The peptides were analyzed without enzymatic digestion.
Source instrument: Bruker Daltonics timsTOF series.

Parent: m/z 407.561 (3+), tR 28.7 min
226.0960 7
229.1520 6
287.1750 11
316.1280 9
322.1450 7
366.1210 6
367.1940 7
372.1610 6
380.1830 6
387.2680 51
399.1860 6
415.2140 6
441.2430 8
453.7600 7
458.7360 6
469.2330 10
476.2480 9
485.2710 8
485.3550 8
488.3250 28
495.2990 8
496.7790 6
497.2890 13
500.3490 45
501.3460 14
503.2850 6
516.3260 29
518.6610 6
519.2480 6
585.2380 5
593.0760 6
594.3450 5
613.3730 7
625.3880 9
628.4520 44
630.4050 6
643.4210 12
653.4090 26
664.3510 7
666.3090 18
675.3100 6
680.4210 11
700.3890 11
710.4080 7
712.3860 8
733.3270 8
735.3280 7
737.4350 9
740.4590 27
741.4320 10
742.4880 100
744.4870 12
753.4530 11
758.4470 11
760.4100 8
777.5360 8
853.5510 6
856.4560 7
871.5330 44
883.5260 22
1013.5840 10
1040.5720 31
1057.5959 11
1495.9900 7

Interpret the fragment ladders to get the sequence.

A neutral mass of 1219.661 Da follows from the precursor at m/z 407.561 with charge 3+.

y-ion ladder, read starting at the C-terminus, from H2O plus a proton (19.018):
y? 387.2680: +368.2502 = unidentified residues
y? 500.3490: +113.0810 = L/I
y? 628.4520: +128.1030 = K
y? 742.4880: +114.0360 = N
y? 871.5330: +129.0450 = E
y? 1057.5959: +186.0629 = W
Last y -> MH+ (whole peptide): 163.07 = Y

Result: YWENKL<368.2502>, incomplete where a mass is shown. Read L as L or I.

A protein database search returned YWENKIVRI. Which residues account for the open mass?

VRI accounts for the 368.2502 gap (calc. 368.254).
The whole peptide comes to 1219.671 Da, against 1219.661 measured.

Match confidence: secure, 99%
Ions assigned:
a2	322.15
y3	387.27
b7-NH3 2+	458.74
internal ENKI	485.27
y4	500.35
y4 isotope	501.35
y5	628.45
y6	742.49
y7	871.53
y8-NH3	1040.57
y8	1057.60